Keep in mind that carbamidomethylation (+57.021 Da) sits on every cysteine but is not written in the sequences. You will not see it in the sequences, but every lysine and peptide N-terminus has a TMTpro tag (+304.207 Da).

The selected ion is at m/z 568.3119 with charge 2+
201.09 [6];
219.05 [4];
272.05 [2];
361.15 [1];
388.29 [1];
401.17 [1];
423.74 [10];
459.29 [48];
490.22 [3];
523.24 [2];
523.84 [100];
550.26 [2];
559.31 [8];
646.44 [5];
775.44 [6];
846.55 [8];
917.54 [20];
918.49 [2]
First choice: ELVEAAEA
Probability: 0.99
Modified residues: only the fixed ones
Molecular formula: C43[13C]7H83N9[15N]2O18
Theoretical neutral mass: 1134.6093 Da
Matched intensity: 27%
Backbone bonds with an ion: 4 of 7
Observed mass: 1134.609 Da
Residues whose order the peaks leave open: E1-V3, E7-A8
Annotation:
917.54 b6
559.31 prec-H2O²⁺
846.55 b5
775.44 b4
201.09 y2-H2O
646.44 b3
219.05 y2
490.22 y5
918.49 b6 iso1
361.15 y4

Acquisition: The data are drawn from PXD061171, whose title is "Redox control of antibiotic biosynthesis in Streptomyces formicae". The sample comes from Streptomyces formicae. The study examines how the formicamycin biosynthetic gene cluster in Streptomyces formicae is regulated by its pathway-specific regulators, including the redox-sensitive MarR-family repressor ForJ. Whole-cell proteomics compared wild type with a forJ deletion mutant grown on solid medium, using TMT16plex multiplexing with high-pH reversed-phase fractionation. Sample details: material: whole-cell biomass; medium: SFM agar; time: 5 days growth. Cleavage enzyme: trypsin. The spectra come from Orbitrap Eclipse, and fragmentation was by CID. The fragment scans are low resolution (about ±0.5 m/z).